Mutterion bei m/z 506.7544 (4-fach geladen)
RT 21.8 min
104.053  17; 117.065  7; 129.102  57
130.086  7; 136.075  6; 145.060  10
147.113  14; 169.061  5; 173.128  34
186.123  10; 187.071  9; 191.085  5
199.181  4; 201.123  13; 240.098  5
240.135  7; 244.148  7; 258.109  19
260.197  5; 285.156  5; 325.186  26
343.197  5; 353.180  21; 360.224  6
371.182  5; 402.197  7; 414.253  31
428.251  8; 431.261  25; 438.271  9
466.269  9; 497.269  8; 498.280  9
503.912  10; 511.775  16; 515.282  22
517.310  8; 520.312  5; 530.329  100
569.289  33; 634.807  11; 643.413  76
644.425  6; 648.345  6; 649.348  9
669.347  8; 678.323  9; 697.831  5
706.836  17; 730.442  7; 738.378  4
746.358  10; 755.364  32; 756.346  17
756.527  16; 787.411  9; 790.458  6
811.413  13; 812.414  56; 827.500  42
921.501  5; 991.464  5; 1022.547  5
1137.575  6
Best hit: SGEKLPGSMDTMNRPYLK
Chance of being right: 0.99
Chemical formula: C86H142N24O28S2
Monoisotopic mass: 2022.9867 Da
Precursor error: +0.9 ppm
Cleavages seen: 13 of 17
From protein: LamG domain-containing protein (Amuc_1989, B2UNT4)
Residues: 33-50
Fragment assignments:
m/z 104.05: imm M
m/z 117.07: a2
m/z 129.10: y1-H2O
m/z 130.09: y1-NH3
m/z 136.08: imm Y
m/z 145.06: b2
m/z 147.11: y1
m/z 260.20: y2
m/z 402.20: b4
m/z 428.25: int(GEKL)
m/z 497.27: b5-H2O
m/z 503.91: y13+++
m/z 511.78: y8++
m/z 515.28: b5
m/z 520.31: y4
m/z 569.29: y9++
m/z 634.81: y10++
m/z 669.35: b7
m/z 678.32: y11++
m/z 697.83: y12-H2O++
m/z 706.84: y12++
m/z 738.38: b8-H2O
m/z 746.36: y13-H2O++
m/z 755.36: y13++
m/z 790.46: y6
m/z 921.50: y7
m/z 1022.55: y8
m/z 1137.58: y9
Probable co-eluting peptide: EGALIVANVK (2+, m/z 507.30): b2 187.07, b3 258.11, y3 360.22, y4 431.26, y5 530.33, y6 643.41

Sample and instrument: Species: Akkermansia muciniphila ATCC BAA-835. Recorded for this sample: strain: MucT (ATCC BAA-835); material: cells; medium: basal medium; treatment: vehicle control; time: 21 h. Digestion: trypsin. For these measurements the instrument was Orbitrap Exploris 480 and fragmentation was done by HCD.